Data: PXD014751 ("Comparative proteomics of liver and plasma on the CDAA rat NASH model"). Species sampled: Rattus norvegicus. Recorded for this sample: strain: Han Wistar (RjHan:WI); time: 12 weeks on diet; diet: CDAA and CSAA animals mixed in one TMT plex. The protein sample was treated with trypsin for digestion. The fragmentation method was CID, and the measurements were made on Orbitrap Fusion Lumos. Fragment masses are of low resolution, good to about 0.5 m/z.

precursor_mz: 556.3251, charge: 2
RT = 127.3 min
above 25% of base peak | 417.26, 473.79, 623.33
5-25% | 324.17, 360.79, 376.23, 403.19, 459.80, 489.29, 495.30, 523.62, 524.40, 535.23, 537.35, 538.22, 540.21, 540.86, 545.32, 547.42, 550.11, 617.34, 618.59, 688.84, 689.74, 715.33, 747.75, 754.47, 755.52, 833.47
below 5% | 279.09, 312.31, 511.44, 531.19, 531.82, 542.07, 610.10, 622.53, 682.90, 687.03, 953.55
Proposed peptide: [TMT6plex]-HQQPLLF (fairly high)
Formula: C50[13C]4H83N12[15N]O12; Protein match: Cytochrome P450 4F1 (Cyp4f1, P33274); Taxon: Rattus norvegicus; Observed mass: 1110.636 Da; Specificity: one end was not made by the enzyme; Stretches of unproven order: H1-Q2, P4-L5
Fragment annotation: y2 = 279.09, b5 2+ = 417.26, b6 2+ = 473.79, y4 = 489.29, b2 = 495.30, prec-H2O 2+ = 547.42, y5 = 617.34, b3 = 623.33, b5 = 833.47